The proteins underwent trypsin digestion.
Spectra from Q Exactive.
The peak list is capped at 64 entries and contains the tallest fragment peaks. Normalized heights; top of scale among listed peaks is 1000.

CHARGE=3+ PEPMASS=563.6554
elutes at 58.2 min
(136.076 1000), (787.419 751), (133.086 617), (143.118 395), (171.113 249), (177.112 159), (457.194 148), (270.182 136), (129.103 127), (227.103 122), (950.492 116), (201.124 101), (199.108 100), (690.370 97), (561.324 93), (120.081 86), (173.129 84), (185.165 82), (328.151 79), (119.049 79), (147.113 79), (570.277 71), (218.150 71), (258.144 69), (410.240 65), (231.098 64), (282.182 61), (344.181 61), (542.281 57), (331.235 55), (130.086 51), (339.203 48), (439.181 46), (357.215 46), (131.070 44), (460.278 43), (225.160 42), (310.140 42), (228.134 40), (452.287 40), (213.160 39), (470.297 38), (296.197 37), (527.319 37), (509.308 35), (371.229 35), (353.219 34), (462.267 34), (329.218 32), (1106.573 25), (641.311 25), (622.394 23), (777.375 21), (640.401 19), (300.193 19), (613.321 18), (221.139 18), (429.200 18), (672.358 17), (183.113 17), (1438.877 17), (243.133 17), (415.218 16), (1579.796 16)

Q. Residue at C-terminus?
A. Lysine, K.

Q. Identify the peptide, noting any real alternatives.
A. AVVLSLGVYPETELAK
Match confidence: 0.95
Next best: -

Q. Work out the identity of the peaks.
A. 147.113 (y1); 218.150 (y2); 331.235 (y3); 460.278 (y4); 561.324 (y5); 690.370 (y6); 787.419 (y7); 950.492 (y8); 1106.573 (y10); 171.113 (b2); 270.182 (b3); 470.297 (b5); 640.401 (b7); 129.103 (y1-H2O); 130.086 (y1-NH3); 201.124 (y2-NH3); 672.358 (y6-H2O); 452.287 (b5-H2O); 622.394 (b7-H2O); 143.118 (a2); 185.165 (int. VL-CO); 199.108 (int. PE-CO); 213.160 (int. VL); 227.103 (int. PE); 231.098 (int. ET); 243.133 (int. EL); 258.144 (int. SLG); 282.182 (int. VLS-H2O); 300.193 (int. VLS); 310.140 (int. PET-H2O); 328.151 (int. PET); 344.181 (int. TEL); 357.215 (int. SLGV); 371.229 (int. LSLG); 415.218 (int. TELA); 457.194 (int. PETE); 570.277 (int. PETEL); 641.311 (int. PETELA); 136.076 (imm Y)

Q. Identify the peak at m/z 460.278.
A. At m/z 460.278 the ion is y4, which denotes the last 4 residues (ELAK), charge 1+.

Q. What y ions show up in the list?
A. y1, y2, y3, y4, y5, y6, y7, y8 and y10.